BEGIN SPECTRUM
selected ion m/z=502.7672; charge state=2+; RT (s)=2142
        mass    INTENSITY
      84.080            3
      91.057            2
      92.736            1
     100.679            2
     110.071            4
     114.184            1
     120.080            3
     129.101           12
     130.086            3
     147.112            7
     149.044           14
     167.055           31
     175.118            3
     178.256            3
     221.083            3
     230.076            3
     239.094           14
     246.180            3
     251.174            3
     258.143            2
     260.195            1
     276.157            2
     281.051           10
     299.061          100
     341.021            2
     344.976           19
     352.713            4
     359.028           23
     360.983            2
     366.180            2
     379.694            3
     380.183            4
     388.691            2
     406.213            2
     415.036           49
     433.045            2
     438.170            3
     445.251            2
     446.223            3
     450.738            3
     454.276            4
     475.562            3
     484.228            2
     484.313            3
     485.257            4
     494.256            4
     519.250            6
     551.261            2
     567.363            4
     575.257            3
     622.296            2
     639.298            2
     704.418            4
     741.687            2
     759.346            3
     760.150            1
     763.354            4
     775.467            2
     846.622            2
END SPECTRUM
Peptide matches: {"DNAHIAHVK": 0.90}
Mods: none
Molecular formula: C43H69N15O13
Monoisotopic mass: 1003.5199 Da
Mass error: -0.1 ppm
Intensity explained: 18%
Backbone bonds with an ion: 8 of 8
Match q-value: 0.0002
Identified fragments: 84.080 immonium K-NH3; 110.071 immonium H; 129.101 y1-H2O; 130.086 y1-NH3; 147.112 y1; 230.076 b2; 246.180 y2; 352.713 y6++; 380.183 b7++; 438.170 b4; 445.251 y8++; 454.276 y4; 494.256 p-NH3++; 551.261 b5; 567.363 y5; 622.296 b6; 704.418 y6; 759.346 b7; 775.467 y7

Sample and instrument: Sample conditions: organism: Saccharomyces cerevisiae. The digestion used trypsin. The method of fragmentation was HCD.